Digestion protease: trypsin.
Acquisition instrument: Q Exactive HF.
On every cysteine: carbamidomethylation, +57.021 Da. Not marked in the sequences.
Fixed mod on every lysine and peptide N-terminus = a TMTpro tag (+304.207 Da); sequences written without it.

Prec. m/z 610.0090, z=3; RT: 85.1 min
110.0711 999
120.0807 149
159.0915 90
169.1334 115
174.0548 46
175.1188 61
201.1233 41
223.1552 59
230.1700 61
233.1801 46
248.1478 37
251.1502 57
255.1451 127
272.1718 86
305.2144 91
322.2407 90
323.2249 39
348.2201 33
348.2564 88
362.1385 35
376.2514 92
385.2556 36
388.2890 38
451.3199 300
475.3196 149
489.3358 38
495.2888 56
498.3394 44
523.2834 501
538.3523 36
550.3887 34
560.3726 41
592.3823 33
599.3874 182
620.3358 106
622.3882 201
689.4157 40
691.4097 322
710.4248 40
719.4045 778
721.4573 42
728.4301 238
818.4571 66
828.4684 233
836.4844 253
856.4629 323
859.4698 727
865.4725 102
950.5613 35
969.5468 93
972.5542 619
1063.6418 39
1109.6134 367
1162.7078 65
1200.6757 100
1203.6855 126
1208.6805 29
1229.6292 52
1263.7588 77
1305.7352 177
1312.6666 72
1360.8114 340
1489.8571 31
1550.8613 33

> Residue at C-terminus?
That is arginine (R).

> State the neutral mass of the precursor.
It comes to 1827.005 Da, via (m/z − 1.00728) × 3.

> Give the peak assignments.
{"175.1188": "y1", "272.1718": "y2", "385.2556": "y3", "498.3394": "y4", "599.3874": "y5", "728.4301": "y6", "859.4698": "y7", "972.5542": "y8", "1109.6134": "y9", "1208.6805": "y10", "1305.7352": "y11", "523.2834": "b1", "620.3358": "b2", "719.4045": "b3", "856.4629": "b4", "969.5468": "b5", "1229.6292": "b7", "255.1451": "y2-17", "710.4248": "y6-18", "1312.6666": "b8-18", "495.2888": "a1", "691.4097": "a3", "828.4684": "a4", "223.1552": "int HL-28", "251.1502": "int HL", "362.1385": "int MET", "110.0711": "Imm-H", "159.0915": "Imm-W", "305.2144": "tag ion"}

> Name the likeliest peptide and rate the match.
{"W(diox)PVHLMETLLPR": "highly likely"}

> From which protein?
Glycogen phosphorylase, muscle form (Pygm, P09812), residues 388 to 399.

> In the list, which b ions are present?
b1, b2, b3, b4, b5 and b7.

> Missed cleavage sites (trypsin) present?
No site was missed.